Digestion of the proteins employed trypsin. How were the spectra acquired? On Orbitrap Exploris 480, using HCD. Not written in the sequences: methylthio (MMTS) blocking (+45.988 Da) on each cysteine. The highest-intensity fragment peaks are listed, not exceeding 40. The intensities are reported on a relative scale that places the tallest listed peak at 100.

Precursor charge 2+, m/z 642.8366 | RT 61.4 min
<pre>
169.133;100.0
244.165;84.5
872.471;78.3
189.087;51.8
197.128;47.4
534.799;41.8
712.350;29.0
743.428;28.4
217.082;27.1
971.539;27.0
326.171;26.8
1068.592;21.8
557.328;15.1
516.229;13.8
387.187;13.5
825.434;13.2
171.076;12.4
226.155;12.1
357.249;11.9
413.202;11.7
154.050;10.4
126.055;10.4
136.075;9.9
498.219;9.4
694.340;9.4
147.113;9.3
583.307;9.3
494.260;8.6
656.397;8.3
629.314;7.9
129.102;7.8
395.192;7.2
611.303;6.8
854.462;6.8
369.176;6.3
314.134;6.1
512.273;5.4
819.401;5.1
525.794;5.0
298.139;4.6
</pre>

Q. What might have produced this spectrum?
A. SEPVESVAEIPK, confident, 99%

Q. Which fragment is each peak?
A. 129.102 is y1-18, 147.113 is y1, 169.133 is int(PV-28), 189.087 is a2, 197.128 is int(PV), 217.082 is b2, 226.155 is y2-18, 244.165 is y2, 314.134 is b3, 326.171 is int(EPV), 357.249 is y3, 387.187 is int(ESVA), 395.192 is b4-18, 413.202 is b4, 512.273 is int(PVESV), 525.794 is y10-18^2, 534.799 is y10^2, 557.328 is y5, 583.307 is int(PVESVA), 656.397 is y6, 743.428 is y7, 854.462 is y8-18, 872.471 is y8, 971.539 is y9, 1068.592 is y10

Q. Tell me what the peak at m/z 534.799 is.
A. You are looking at y10^2 at m/z 534.799, which corresponds to the last 10 residues (PVESVAEIPK), charge 2+.